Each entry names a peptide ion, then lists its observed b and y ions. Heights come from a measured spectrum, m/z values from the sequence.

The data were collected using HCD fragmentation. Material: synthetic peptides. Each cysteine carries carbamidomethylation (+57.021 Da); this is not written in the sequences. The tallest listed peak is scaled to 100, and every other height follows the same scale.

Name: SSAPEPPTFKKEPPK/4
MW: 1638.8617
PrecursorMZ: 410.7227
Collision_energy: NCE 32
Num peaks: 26
147.113 12 y1
171.113 12 y3++
175.071 13 b2
244.166 33 y2
246.108 11 b3
299.682 2 y5++
341.218 100 y3
343.161 27 b4
357.878 3 y9+++
363.729 5 y6++
390.229 17 y10+++
437.263 8 y7++
465.594 7 y12+++
470.261 8 y4
472.204 14 b5
487.787 18 y8++
536.313 66 y9++
569.257 1 b6
584.840 69 y10++
598.356 15 y5
649.361 2 y11++
726.451 13 y6
733.406 1 y13++
873.519 12 y7
974.567 10 y8
1071.620 5 y9

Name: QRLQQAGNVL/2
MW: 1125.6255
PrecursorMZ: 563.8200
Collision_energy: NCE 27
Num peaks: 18
132.102 8 y1
231.170 20 y2
285.167 6 b2
327.688 6 b5++
345.213 2 y3
363.206 11 b6++
391.717 9 b7++
398.251 6 b3
448.738 69 b8++
498.273 75 b9++
526.310 21 b4
601.330 2 y6
654.368 26 b5
725.405 26 b6
782.427 23 b7
842.473 1 y8
896.470 100 b8
995.538 18 b9

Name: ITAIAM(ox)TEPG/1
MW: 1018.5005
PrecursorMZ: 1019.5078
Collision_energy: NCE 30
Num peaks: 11
173.092 46 y2
215.139 15 b2
286.176 100 b3
399.260 52 b4
470.297 67 b5
550.218 12 y5
617.333 53 b6
621.255 19 y6
718.380 28 b7
734.339 53 y7
847.423 36 b8

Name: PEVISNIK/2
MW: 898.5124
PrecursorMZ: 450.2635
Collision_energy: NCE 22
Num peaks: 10
147.113 56 y1
227.103 97 b2
260.197 9 y2
326.171 33 b3
461.272 27 y4
574.356 40 y5
640.330 13 b6
673.424 100 y6
753.414 19 b7
802.467 52 y7

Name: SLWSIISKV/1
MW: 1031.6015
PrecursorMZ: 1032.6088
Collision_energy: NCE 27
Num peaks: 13
201.123 7 b2
246.181 10 y2
333.213 25 y3
387.203 39 b3
446.297 63 y4
474.235 67 b4
559.381 12 y5
587.319 88 b5
646.413 31 y6
700.403 100 b6
787.435 49 b7
832.493 32 y7
915.530 32 b8

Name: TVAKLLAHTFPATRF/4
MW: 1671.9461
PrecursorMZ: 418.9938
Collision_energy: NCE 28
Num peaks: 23
166.086 17 y1
201.123 31 b2
272.160 5 b3
296.166 52 y5++
312.527 3 b9+++
322.187 7 y2
369.700 2 y6++
417.763 30 b8++
423.235 69 y3
468.287 40 b9++
488.754 6 y8++
491.617 9 y13+++
494.272 52 y4
524.640 4 y14+++
541.821 11 b10++
580.814 6 y10++
591.325 100 y5
637.356 24 y11++
697.461 8 b7
701.404 7 y12++
738.393 8 y6
834.520 2 b8
839.441 9 y7

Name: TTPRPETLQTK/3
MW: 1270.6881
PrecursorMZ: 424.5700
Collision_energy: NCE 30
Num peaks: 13
147.113 8 y1
203.103 13 b2
248.160 11 y2
376.219 2 y3
408.727 1 y7++
486.777 2 y8++
489.303 1 y4
535.304 100 y9++
553.309 1 b5
563.299 2 b10++
585.828 4 y10++
590.351 2 y5
816.446 5 y7

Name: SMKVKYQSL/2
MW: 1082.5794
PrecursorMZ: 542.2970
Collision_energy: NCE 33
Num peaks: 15
132.102 23 y1
219.080 22 b2
219.134 53 y2
347.175 12 b3
369.204 4 b6++
433.261 54 y7++
446.243 45 b4
476.750 11 b8++
498.781 9 y8++
510.256 11 y4
574.338 7 b5
638.351 49 y5
737.419 79 y6
865.514 100 y7
952.492 5 b8